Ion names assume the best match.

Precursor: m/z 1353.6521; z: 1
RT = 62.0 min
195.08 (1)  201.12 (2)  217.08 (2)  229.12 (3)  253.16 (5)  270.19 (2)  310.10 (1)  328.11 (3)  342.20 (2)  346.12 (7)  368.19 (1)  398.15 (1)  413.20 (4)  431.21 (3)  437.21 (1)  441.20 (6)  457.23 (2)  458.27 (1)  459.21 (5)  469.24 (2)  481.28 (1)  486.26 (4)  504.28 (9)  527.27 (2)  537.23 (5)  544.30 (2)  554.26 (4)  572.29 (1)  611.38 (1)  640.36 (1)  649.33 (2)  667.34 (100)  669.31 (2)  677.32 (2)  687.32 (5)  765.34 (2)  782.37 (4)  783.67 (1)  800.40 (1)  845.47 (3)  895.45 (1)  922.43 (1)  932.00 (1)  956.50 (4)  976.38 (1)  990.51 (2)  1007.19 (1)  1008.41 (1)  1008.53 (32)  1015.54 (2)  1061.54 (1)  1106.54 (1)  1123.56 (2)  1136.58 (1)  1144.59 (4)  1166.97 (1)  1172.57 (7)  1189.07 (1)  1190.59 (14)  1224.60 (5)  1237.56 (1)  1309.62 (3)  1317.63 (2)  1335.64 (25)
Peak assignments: 201.12 internal-DL-CO, 217.08 internal-TD, 229.12 internal-DL, 270.19 internal-IR, 342.20 internal-DLL, 346.12 b3+, 398.15 y3+, 431.21 a4+, 457.23 internal-DLLD, 459.21 b4+, 486.26 internal-IRSE, 544.30 a5+, 554.26 y4+, 572.29 b5+, 649.33 y5-H2O+, 667.34 y5+, 669.31 b6-H2O+, 687.32 b6+, 765.34 y6-NH3+, 782.37 y6+, 800.40 b7+, 895.45 y7+, 956.50 b8+, 990.51 y8-H2O+, 1008.53 y8+, 1106.54 y9-NH3+, 1123.56 y9+, 1144.59 a10+, 1172.57 b10+, 1224.60 y10+, 1335.64 parent-H2O+
Peptide call: ETDLLDIRSEY
Confidence: 0.99
Modifications: none
Chemical formula: C58H92N14O23
Matched intensity: 74%
Bond coverage: 9 of 10
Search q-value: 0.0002
Source protein: Annexin A11 (ANXA11, P50995)
Protein's organism: Homo sapiens
Precursor neutral mass: 1352.645 Da
Stretches of unproven order: S9-E10

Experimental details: Source species: Homo sapiens. Conditions of this sample: strain: C8166; material: T cell line cells; treatment: HIV-1 IIIB infection; extract: HLA class I-bound peptides (W6/32 immunoprecipitation). No protease digestion was performed before the peptides were measured. What were the spectra measured on? Orbitrap Fusion Lumos.